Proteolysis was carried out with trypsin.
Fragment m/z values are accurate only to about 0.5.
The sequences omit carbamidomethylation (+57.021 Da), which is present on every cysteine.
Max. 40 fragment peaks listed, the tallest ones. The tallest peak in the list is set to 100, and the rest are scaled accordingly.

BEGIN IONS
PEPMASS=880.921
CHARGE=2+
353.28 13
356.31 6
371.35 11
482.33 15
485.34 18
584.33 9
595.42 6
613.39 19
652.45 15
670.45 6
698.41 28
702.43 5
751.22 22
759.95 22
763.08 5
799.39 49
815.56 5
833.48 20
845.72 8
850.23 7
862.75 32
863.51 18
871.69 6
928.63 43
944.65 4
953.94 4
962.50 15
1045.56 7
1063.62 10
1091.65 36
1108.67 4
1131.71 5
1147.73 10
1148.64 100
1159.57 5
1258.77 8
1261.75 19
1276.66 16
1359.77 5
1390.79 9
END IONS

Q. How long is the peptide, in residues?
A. It has 15 residues.

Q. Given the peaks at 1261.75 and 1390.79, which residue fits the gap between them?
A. Between the peaks lies a gap of 129.04, matching glutamate (E), for which the residue mass is 129.04.

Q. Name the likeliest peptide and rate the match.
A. EIQELGYETNVENGR(+10.01) (almost certain)

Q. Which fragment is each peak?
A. {"353.28": "b3-H2O", "356.31": "y3", "371.35": "b3", "482.33": "b4-H2O", "485.34": "y4", "584.33": "y5", "595.42": "b5-H2O", "613.39": "b5", "652.45": "b6-H2O", "670.45": "b6", "698.41": "y6", "759.95": "y13^2", "799.39": "y7", "815.56": "b7-H2O", "833.48": "b7", "928.63": "y8", "944.65": "b8-H2O", "962.50": "b8", "1045.56": "b9-H2O", "1063.62": "b9", "1091.65": "y9", "1131.71": "y10-NH3", "1148.64": "y10", "1159.57": "b10-H2O", "1258.77": "b11-H2O", "1261.75": "y11", "1276.66": "b11", "1390.79": "y12"}

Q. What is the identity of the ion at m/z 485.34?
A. That's y4 at m/z 485.34, in other words the last 4 residues (ENGR), charge 1+.